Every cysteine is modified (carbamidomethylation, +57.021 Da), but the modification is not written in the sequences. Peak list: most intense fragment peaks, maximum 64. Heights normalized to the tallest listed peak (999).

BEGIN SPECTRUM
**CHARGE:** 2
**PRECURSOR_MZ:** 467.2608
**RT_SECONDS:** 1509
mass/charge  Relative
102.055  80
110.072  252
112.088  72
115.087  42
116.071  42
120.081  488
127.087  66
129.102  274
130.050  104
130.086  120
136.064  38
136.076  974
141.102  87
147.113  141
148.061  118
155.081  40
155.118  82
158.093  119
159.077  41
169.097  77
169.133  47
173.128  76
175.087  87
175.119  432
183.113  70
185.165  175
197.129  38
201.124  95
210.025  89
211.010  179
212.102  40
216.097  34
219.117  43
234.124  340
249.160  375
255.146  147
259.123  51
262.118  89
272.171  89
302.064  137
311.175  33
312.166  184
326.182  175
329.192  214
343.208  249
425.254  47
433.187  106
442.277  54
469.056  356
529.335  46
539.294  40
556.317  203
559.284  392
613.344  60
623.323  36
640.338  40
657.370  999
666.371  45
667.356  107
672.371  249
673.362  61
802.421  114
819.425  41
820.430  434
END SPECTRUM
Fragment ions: imm. R-NH3 = 112.088, int(GP-CO) = 127.087, imm. Y = 136.076, int(GP) = 155.081, y1-NH3 = 158.093, y1 = 175.119, int(TN) = 216.097, a2 = 249.160, y2-NH3 = 255.146, y2 = 272.171, y3-NH3 = 312.166, y3 = 329.192, y4-NH3 = 425.254, y4 = 442.277, y5-NH3 = 539.294, y5 = 556.317, y6-NH3 = 640.338, y6 = 657.370, y7-H2O = 802.421, y7 = 820.430
Proposed peptides:
  IYTNLGPR [near certain, 99%]
Elemental formula: C42H68N12O12
Calculated monoisotopic mass: 932.5080 Da
Error: -1.0 ppm
Cleavages seen: 7 of 7
From protein: Ubiquitin carboxyl-terminal hydrolase 9X (Usp9x, P70398)
Location: 796-803
Protein's organism: Mus musculus
Neutral mass: 932.507 Da

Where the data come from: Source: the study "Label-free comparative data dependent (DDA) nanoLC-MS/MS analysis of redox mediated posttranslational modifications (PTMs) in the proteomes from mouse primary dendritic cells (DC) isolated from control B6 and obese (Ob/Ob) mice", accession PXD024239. organism=Mus musculus. The protease used was trypsin. Spectrometer: Q Exactive HF.